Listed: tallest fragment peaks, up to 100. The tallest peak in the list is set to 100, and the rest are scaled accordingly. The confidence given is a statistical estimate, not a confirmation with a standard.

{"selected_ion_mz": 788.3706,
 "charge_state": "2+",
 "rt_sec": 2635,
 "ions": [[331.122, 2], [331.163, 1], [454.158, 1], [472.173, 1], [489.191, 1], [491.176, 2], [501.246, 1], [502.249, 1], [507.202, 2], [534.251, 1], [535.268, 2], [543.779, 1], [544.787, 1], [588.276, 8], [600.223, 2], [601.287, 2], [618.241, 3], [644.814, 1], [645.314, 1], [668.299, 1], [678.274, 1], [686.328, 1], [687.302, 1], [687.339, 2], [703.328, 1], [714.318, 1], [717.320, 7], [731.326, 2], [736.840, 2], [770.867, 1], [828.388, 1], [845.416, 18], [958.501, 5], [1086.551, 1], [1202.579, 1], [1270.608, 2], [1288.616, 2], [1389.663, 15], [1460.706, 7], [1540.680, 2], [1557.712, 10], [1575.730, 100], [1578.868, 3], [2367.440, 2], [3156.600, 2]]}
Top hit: DATSDQIKESYYR (0.99)
Matched intensity: 82%
Bonds covered: 10 of 12
Explained peaks:
y3 +YYR: 501.25
y4 +S: 588.28
y5 +E: 717.32
y6 +K: 845.42
y7 +I: 958.50
y8 +Q: 1086.55
y8 2+: 543.78
y9 2+ +D: 601.29
y10 +S: 1288.62
y10 2+: 644.81
y11 +T: 1389.66
y12 +A: 1460.71
b6: 618.24
b7 +I: 731.33
y6-NH3: 828.39
y8-NH3 2+: 535.27
y10-H2O: 1270.61
y11-H2O 2+: 686.33
b5-H2O: 472.17
b6-H2O: 600.22
a7: 703.33
p: 1575.73
internal-SDQ: 331.12
y10 2+ isotope: 645.31

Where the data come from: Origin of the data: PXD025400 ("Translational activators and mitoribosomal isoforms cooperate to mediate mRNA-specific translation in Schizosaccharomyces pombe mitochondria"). Origin (species): Schizosaccharomyces pombe 927. Conditions of this sample: material: mitochondria; extract: anti-cMyc immunoprecipitate. The proteins were cleaved with trypsin. What were the spectra measured on? timsTOF Pro.